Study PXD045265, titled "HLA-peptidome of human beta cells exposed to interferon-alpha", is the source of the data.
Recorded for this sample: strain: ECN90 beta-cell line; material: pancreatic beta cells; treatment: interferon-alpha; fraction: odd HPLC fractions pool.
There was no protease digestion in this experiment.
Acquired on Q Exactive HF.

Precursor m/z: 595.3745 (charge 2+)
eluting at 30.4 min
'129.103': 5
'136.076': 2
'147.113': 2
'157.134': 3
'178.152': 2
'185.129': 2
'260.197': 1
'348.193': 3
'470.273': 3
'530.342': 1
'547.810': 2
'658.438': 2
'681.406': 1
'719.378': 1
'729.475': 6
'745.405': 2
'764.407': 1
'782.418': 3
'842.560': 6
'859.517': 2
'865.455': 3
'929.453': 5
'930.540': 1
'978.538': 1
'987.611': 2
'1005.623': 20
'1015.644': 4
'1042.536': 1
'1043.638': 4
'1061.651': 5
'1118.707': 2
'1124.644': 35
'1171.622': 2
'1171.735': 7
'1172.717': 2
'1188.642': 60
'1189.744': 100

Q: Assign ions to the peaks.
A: {"y1": 147.11, "y2": 260.20, "y4": 530.34, "y5": 658.44, "y6": 729.48, "y7": 842.56, "y8": 1005.62, "y9": 1118.71, "b2": 185.13, "b3": 348.19, "b9": 1043.64, "y1-H2O": 129.10, "a2": 157.13, "a9": 1015.64, "precursor": 1189.74, "imm. Y": 136.08}

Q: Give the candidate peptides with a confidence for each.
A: AIYLAKRNIK (prob. 99%)
Probable co-eluting peptide: RLAEPSQM(ox)LK [z=2] - b4 470.27, y6 719.38, b7 782.42, b8 929.45, b9 1042.54